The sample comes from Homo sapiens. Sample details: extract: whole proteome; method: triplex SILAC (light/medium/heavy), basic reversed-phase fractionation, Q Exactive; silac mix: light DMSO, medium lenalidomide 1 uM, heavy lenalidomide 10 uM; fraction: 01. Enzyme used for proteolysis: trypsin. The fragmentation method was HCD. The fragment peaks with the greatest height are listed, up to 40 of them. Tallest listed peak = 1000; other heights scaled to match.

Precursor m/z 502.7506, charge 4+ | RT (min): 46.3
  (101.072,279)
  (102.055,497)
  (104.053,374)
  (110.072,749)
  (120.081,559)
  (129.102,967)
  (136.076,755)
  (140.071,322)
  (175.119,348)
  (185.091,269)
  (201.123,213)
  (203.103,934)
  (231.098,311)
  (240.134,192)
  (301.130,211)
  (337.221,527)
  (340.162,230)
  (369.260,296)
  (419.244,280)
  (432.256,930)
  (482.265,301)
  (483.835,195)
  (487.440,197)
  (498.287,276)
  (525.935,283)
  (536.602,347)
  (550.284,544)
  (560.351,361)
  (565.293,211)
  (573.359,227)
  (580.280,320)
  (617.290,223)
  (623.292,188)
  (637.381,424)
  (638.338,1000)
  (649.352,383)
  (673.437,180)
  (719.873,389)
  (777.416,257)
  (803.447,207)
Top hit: TETTHYPENFDLKGSLR
Assignment confidence: 99%
Runners-up: n/a
Modified residues: none
Elemental formula: C88H134N24O30
Calculated mass: 2006.9698 Da
Precursor mass error: +1.8 ppm
From protein: DNA topoisomerase 3-beta-1 (TOP3B, O95985)
Location: 339-355
Species: Homo sapiens
Annotation: imm E at 102.055 | imm H at 110.072 | imm F at 120.081 | imm Y at 136.076 | y1 at 175.119 | int(SL) at 201.123 | a2 at 203.103 | b2 at 231.098 | int(HY) at 301.130 | y6++ at 337.221 | int(TTH) at 340.162 | y4 at 432.256 | y13+++ at 525.935 | y5 at 560.351 | y11++ at 638.338 | y6 at 673.437 | y12++ at 719.873
Probable co-eluting peptide: EKLEM[+15.9949]EMEAARHEHQVMLMR (5+), giving y3 at 419.244 | y4 at 550.284 | y5 at 649.352 | y6 at 777.416